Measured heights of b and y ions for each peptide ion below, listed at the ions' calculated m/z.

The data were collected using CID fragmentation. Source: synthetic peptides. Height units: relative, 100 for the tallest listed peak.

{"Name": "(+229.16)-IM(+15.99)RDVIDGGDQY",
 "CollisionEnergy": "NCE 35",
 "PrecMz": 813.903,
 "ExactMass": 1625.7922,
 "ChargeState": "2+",
 "mzs": [310.1397, 343.2543, 487.2887, 490.2897, 539.2096, 544.8022, 573.3129, 601.8237, 646.3908, 654.2366, 659.3372, 723.3665, 761.4177, 767.3206, 860.4861, 866.3890, 973.5702, 1088.5972, 1137.5171, 1202.6400, 1284.5525, 1317.6670],
 "intensities": [2, 3, 3, 1, 9, 100, 2, 2, 1, 4, 93, 20, 14, 3, 4, 8, 9, 27, 2, 1, 2, 3],
 "ann": ["y2", "b1", "b6(2+)", "b2", "y5", "b7(2+)", "b8(2+)", "b9(2+)", "b3", "y6", "b10(2+)", "b11(2+)", "b4", "y7", "b5", "y8", "b6", "b7", "y10", "b9", "y11", "b10"]}

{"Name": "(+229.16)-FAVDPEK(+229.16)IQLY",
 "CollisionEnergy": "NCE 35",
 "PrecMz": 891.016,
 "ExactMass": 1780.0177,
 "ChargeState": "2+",
 "mzs": [377.2386, 447.2865, 448.2757, 547.3442, 623.3658, 662.3711, 679.9078, 743.9371, 800.4792, 893.5658, 1119.6611, 1234.6881, 1333.7565, 1358.8083, 1404.7936],
 "intensities": [6, 1, 10, 9, 9, 100, 11, 32, 32, 3, 98, 10, 4, 2, 5],
 "ann": ["b1", "y5(2+)", "b2", "b3", "b7(2+)", "b4", "b8(2+)", "b9(2+)", "b10(2+)", "y5", "y7", "y8", "y9", "b8", "y10"]}

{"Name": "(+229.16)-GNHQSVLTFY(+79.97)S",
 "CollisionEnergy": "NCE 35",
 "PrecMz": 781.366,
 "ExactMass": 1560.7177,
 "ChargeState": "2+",
 "mzs": [287.1917, 349.0795, 377.1957, 401.2346, 426.7299, 483.2719, 496.1479, 533.7958, 538.2935, 581.2524, 597.1956, 607.3300, 638.2739, 666.3521, 710.2797, 728.8448, 753.3841, 809.3481, 852.4525, 896.3801, 965.5366, 1024.4387, 1066.5842, 1161.4976, 1213.6527],
 "intensities": [2, 13, 8, 4, 6, 11, 42, 15, 10, 5, 50, 26, 6, 29, 47, 100, 50, 4, 60, 6, 84, 6, 34, 3, 3],
 "ann": ["b1", "y2", "b5(2+)", "b2", "b6(2+)", "b7(2+)", "y3", "b8(2+)", "b3", "y9(2+)", "y4", "b9(2+)", "y10(2+)", "b4", "y5", "b10(2+)", "b5", "y6", "b6", "y7", "b7", "y8", "b8", "y9", "b9"]}

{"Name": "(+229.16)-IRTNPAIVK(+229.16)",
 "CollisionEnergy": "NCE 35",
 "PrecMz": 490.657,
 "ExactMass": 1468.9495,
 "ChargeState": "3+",
 "mzs": [188.6415, 238.1757, 250.1813, 300.7052, 343.2543, 357.7266, 376.2757, 378.7627, 406.2530, 441.7716, 475.3441, 486.3080, 498.3136, 499.3554, 547.8478, 564.3585, 588.4282, 600.4031, 659.4653, 714.4460, 756.5181, 870.5610, 882.5359, 971.6087, 995.6199, 1094.6884],
 "intensities": [1, 2, 3, 4, 5, 23, 53, 5, 14, 100, 82, 2, 30, 8, 16, 3, 57, 4, 10, 4, 13, 2, 6, 1, 6, 3],
 "ann": ["y1(2+)", "y2(2+)", "b2(2+)", "b3(2+)", "b1", "b4(2+)", "y1", "y5(2+)", "b5(2+)", "b6(2+)", "y2", "y7(2+)", "b7(2+)", "b2", "b8(2+)", "y8(2+)", "y3", "b3", "y4", "b4", "y5", "y6", "b6", "y7", "b7", "b8"]}

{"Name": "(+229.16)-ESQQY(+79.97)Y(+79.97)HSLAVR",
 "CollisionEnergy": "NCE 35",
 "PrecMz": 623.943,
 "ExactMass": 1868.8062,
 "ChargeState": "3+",
 "mzs": [175.1190, 273.1739, 274.1874, 341.7034, 345.2245, 359.2128, 446.2448, 458.3085, 463.2182, 545.3406, 574.3034, 584.7330, 648.7623, 663.2438, 682.3995, 702.3620, 706.7598, 712.7916, 756.3076, 763.3018, 798.8204, 848.3546, 925.4291, 945.3917, 1168.4589, 1188.4213],
 "intensities": [4, 2, 18, 8, 30, 17, 11, 28, 21, 78, 45, 100, 5, 45, 49, 38, 37, 4, 20, 24, 93, 35, 13, 27, 7, 14],
 "ann": ["y1", "y5(2+)", "y2", "y6(2+)", "y3", "b1", "b2", "y4", "y7(2+)", "y5", "b3", "y8(2+)", "y9(2+)", "b7(2+)", "y6", "b4", "b8(2+)", "y10(2+)", "y11(2+)", "b9(2+)", "b10(2+)", "b11(2+)", "y7", "b5", "y8", "b6"]}

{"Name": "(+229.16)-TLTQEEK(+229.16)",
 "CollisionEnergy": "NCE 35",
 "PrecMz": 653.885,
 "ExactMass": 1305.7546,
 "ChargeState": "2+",
 "mzs": [331.2179, 376.2757, 444.3019, 505.3183, 545.3496, 634.3609, 673.4082, 762.4195, 802.4508, 863.4672, 931.4934, 976.5513],
 "intensities": [47, 65, 48, 72, 40, 44, 27, 40, 67, 100, 65, 63],
 "ann": ["b1", "y1", "b2", "y2", "b3", "y3", "b4", "y4", "b5", "y5", "b6", "y6"]}

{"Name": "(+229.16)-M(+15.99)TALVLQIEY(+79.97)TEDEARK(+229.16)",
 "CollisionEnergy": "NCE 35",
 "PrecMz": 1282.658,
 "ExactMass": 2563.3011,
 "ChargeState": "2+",
 "mzs": [376.2757, 377.2056, 478.2533, 532.3768, 549.2904, 603.4139, 662.3745, 732.4565, 761.4429, 781.8687, 845.8979, 847.4835, 874.5269, 902.4400, 951.9742, 976.5261, 1002.5855, 1008.5162, 1044.0348, 1077.5737, 1094.5586, 1095.0236, 1115.6696, 1244.7122, 1320.6034, 1449.6460, 1487.7418, 1562.7301, 1588.7896, 1690.7887, 1717.8322, 1803.8727, 1832.8590, 1902.9412, 1961.9016],
 "intensities": [15, 5, 5, 4, 12, 33, 22, 100, 41, 4, 3, 31, 32, 9, 8, 24, 35, 11, 8, 27, 13, 24, 39, 36, 28, 21, 9, 25, 5, 9, 9, 39, 48, 20, 8],
 "ann": ["y1", "b1", "b2", "y2", "b3", "y3", "b4", "y4", "b5", "y10(2+)", "y11(2+)", "y5", "b6", "y12(2+)", "y13(2+)", "y6", "b7", "y14(2+)", "y15(2+)", "y7", "y16(2+)", "b16(2+)", "b8", "b9", "y8", "y9", "b10", "y10", "b11", "y11", "b12", "y12", "b13", "y13", "b14"]}

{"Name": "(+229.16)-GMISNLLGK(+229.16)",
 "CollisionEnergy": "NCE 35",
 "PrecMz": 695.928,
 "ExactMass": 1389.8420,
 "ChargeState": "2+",
 "mzs": [287.1917, 376.2757, 418.2321, 433.2972, 531.3162, 546.3813, 618.3483, 659.4653, 732.3912, 773.5082, 845.4752, 860.5403, 958.5593, 973.6243, 1015.5807, 1104.6648],
 "intensities": [22, 24, 61, 89, 52, 67, 34, 31, 52, 31, 80, 100, 72, 44, 22, 15],
 "ann": ["b1", "y1", "b2", "y2", "b3", "y3", "b4", "y4", "b5", "y5", "b6", "y6", "b7", "y7", "b8", "y8"]}

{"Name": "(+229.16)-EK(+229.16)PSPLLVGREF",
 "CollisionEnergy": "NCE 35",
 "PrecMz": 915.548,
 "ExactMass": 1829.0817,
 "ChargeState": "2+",
 "mzs": [359.2128, 451.2299, 508.2514, 509.2900, 555.8498, 607.3198, 612.3918, 661.9260, 690.4368, 716.4707, 720.4039, 736.4454, 768.4873, 813.5234, 833.4880, 900.5555, 930.5407, 1017.5728, 1110.6923, 1114.6255, 1223.7764, 1322.8448, 1379.8662, 1471.8834],
 "intensities": [10, 5, 16, 4, 36, 9, 49, 37, 12, 46, 9, 100, 51, 3, 59, 13, 10, 6, 11, 62, 15, 14, 4, 12],
 "ann": ["b1", "y3", "y4", "y9(2+)", "b6(2+)", "y5", "b7(2+)", "b8(2+)", "b9(2+)", "b2", "y6", "y11(2+)", "b10(2+)", "b3", "y7", "b4", "y8", "y9", "b6", "y10", "b7", "b8", "b9", "y11"]}

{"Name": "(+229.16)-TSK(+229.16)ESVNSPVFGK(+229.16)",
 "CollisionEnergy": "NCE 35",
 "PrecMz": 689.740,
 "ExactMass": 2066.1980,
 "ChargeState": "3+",
 "mzs": [331.2179, 376.2757, 388.7470, 418.2499, 432.2631, 433.2972, 452.7788, 496.2949, 545.8290, 580.3656, 582.3347, 602.8505, 646.3665, 679.4340, 694.8929, 744.4271, 775.5078, 776.4868, 817.9614, 825.4850, 846.4720, 863.5188, 869.0010, 904.5504, 977.5618, 991.5825, 1076.6301, 1090.6509, 1163.6622, 1204.6937, 1291.7258, 1292.7048],
 "intensities": [3, 7, 7, 2, 2, 30, 22, 20, 33, 50, 1, 55, 100, 13, 4, 31, 7, 64, 19, 3, 5, 16, 8, 1, 17, 1, 3, 4, 6, 5, 5, 5],
 "ann": ["b1", "y1", "y5(2+)", "b2", "y6(2+)", "y2", "b4(2+)", "b5(2+)", "b6(2+)", "y3", "y9(2+)", "b7(2+)", "b8(2+)", "y4", "b9(2+)", "b10(2+)", "b3", "y5", "b11(2+)", "y11(2+)", "b12(2+)", "y6", "y12(2+)", "b4", "y7", "b5", "y8", "b6", "y9", "b7", "b8", "y10"]}

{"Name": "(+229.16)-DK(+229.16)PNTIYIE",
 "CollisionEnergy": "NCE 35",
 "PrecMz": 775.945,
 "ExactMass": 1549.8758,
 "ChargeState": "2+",
 "mzs": [345.1971, 457.2790, 507.8029, 564.3448, 645.8765, 702.4550, 849.4352, 1014.5984, 1127.6825, 1206.6931, 1290.7458],
 "intensities": [8, 2, 14, 29, 100, 40, 1, 1, 4, 6, 2],
 "ann": ["b1", "b4(2+)", "b5(2+)", "b6(2+)", "b7(2+)", "b2", "y7", "b5", "b6", "y8", "b7"]}

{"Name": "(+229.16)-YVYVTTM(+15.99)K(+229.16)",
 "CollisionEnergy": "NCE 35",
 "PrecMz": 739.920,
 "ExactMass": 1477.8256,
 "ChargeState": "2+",
 "mzs": [376.2757, 393.2336, 492.3019, 523.3112, 624.3588, 655.3653, 725.4065, 754.4337, 824.4749, 855.4814, 956.5291, 987.5382, 1086.6067, 1103.5645],
 "intensities": [26, 86, 95, 9, 25, 100, 60, 69, 38, 42, 15, 78, 52, 6],
 "ann": ["y1", "b1", "b2", "y2", "y3", "b3", "y4", "b4", "y5", "b5", "b6", "y6", "y7", "b7"]}